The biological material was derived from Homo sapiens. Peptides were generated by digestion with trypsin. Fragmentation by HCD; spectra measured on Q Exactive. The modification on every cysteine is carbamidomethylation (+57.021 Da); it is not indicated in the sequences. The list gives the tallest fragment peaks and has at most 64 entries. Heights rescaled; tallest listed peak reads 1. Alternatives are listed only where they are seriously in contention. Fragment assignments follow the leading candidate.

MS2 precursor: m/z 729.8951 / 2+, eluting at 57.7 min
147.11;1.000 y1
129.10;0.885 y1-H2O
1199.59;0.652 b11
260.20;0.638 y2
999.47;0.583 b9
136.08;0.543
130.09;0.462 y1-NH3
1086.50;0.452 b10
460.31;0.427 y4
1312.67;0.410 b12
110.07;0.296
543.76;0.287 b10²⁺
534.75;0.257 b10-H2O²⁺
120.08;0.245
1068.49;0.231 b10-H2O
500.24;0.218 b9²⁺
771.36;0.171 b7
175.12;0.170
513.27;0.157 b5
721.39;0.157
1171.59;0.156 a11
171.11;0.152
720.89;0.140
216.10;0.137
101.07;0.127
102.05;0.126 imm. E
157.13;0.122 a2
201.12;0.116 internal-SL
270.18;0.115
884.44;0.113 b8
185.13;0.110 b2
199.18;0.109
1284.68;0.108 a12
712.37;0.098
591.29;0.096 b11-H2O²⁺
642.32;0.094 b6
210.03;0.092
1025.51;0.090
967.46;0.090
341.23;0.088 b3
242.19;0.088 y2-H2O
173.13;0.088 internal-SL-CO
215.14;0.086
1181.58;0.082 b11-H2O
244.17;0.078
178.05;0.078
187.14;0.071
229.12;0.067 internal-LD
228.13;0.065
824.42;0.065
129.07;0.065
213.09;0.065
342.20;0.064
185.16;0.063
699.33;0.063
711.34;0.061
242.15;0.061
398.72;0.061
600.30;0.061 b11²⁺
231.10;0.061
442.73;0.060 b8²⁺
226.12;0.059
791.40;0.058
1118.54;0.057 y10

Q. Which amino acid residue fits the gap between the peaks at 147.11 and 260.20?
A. The distance between the peaks is 113.09, which fits the residue mass of leucine or isoleucine (L/I), 113.08.

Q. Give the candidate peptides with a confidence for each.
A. AIRGDEELDSLIK
Assignment confidence: 99%

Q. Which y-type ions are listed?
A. y1, y2, y4 and y10.

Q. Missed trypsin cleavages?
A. The number of missed sites is 1: after R3.